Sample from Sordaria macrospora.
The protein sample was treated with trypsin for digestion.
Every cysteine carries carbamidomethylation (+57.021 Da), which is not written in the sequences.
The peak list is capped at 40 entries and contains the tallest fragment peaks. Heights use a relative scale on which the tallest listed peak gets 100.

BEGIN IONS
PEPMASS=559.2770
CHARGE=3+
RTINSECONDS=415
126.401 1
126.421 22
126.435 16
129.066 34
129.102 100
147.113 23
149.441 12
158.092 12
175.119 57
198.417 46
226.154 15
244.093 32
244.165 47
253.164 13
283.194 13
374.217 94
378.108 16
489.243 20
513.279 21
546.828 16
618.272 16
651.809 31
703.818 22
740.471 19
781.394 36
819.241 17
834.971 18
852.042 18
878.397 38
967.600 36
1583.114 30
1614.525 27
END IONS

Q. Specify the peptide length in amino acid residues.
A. 14 amino acid residues.

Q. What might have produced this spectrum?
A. IRNEERPYEDAGAR (prob. 99%)

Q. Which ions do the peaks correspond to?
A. {"y1 +R": 175.119, "y4 +AGA": 374.217, "y5 +D": 489.243, "y8 +PYE": 878.397, "y12^2": 703.818, "b4": 513.279, "b10^2": 651.809, "y1-NH3": 158.092, "b2-NH3": 253.164, "b6-NH3": 781.394, "DAG internal": 244.093}